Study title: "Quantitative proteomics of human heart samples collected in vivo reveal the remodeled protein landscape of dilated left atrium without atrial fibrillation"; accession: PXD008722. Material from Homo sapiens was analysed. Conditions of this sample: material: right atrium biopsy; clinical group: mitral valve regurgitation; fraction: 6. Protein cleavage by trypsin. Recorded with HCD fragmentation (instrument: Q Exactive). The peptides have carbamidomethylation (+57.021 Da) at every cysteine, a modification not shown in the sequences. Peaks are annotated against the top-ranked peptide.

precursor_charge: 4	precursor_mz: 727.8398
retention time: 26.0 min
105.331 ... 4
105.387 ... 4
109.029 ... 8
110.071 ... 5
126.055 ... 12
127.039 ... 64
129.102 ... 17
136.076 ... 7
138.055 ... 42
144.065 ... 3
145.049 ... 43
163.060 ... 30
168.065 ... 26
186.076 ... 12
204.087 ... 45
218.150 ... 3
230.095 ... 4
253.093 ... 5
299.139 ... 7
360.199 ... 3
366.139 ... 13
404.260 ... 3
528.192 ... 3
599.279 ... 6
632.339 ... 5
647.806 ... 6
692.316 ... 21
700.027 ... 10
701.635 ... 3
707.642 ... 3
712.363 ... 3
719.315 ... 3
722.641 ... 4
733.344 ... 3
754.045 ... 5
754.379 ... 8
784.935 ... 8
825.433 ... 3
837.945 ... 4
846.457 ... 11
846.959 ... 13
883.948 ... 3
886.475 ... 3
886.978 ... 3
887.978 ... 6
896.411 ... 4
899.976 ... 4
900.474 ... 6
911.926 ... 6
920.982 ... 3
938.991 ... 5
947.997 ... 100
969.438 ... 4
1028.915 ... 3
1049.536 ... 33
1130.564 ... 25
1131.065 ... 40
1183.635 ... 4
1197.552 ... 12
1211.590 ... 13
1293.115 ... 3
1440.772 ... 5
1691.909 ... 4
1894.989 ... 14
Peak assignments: 129.102 [y1-18]; 136.076 [Y immonium]; 138.055 [HexNAc fragment oxonium]; 144.065 [HexNAc fragment oxonium]; 168.065 [HexNAc-2H2O oxonium]; 186.076 [HexNAc-H2O oxonium]; 204.087 [HexNAc oxonium]; 299.139 [a2]; 366.139 [HexHexNAc oxonium]; 404.260 [y3]; 528.192 [Hex2HexNAc oxonium]; 599.279 [b5]; 632.339 [Y1(3+)]; 700.027 [Y2(3+)]; 712.363 [b6]; 754.045 [Y3(3+)]; 754.379 [Y3(3+)+i]; 846.457 [Y0(2+)]; 846.959 [Y0(2+)+i]; 947.997 [Y1(2+)]; 1049.536 [Y2(2+)]; 1130.564 [Y3(2+)]; 1131.065 [Y3(2+)+i]; 1211.590 [Y4(2+)]; 1691.909 [Y0]; 1894.989 [Y1]
Rank 1: YYKGSLSYLN[Glycan:HexNAc2Hex5]VTRK
P(correct): 0.90
Close rivals: -
Mods: an N-glycan of composition HexNAc2Hex5 on N10
Matched intensity: 59%
Bonds covered: 3 of 13
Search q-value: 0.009
Source protein: Cathepsin D (CTSD, P07339)
Species: Homo sapiens